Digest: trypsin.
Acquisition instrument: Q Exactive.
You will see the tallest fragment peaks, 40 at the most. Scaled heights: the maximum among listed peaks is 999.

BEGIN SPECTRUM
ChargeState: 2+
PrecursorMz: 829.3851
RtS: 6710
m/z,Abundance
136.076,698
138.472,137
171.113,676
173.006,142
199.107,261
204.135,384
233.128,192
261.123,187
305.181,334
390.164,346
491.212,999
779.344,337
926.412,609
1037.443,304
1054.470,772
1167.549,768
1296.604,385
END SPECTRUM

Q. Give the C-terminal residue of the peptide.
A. Lysine, symbol K.

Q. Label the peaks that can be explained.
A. y2 +GK = 204.14 | y3 +T = 305.18 | y7 = 779.34 | y8 +F = 926.41 | y9 +Q = 1054.47 | y10 +I = 1167.55 | y11 +E = 1296.60 | b2 +TP = 199.11 | b4 +YE = 491.21 | y9-NH3 = 1037.44 | a2 = 171.11 | internal PY-CO = 233.13 | internal PY = 261.12 | internal PYE = 390.16 | Y immonium = 136.08

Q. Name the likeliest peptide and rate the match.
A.
1. TPYEIQFTDEETGK - almost certain, 99%

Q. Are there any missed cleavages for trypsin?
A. No, none.

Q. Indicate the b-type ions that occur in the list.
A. b2 and b4.